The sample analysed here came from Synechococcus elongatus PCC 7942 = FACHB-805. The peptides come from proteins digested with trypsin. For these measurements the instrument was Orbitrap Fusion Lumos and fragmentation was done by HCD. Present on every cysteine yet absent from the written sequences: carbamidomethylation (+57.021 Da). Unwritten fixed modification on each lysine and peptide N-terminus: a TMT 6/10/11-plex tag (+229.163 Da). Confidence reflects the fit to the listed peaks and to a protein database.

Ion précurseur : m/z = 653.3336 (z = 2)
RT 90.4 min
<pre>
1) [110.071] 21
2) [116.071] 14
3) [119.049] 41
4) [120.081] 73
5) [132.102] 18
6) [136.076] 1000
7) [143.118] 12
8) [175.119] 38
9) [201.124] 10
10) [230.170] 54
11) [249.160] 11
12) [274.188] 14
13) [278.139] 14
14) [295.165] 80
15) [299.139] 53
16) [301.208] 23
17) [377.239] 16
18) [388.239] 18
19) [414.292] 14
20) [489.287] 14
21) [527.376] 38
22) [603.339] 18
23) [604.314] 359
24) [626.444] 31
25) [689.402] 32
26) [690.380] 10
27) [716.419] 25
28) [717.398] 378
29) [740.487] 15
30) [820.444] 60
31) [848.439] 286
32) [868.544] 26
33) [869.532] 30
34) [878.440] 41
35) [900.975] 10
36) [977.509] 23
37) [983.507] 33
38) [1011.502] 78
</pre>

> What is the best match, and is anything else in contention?
* ASTDLMYYI	0.99

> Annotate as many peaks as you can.
y1 132.102, y2 295.165, b1 301.208, b2 388.239, b3 489.287, b4 604.314, b5 717.398, b6 848.439, b7 1011.502, a5 689.402, a6 820.444, a7 983.507, Imm-Y 136.076, cleaved tag 230.170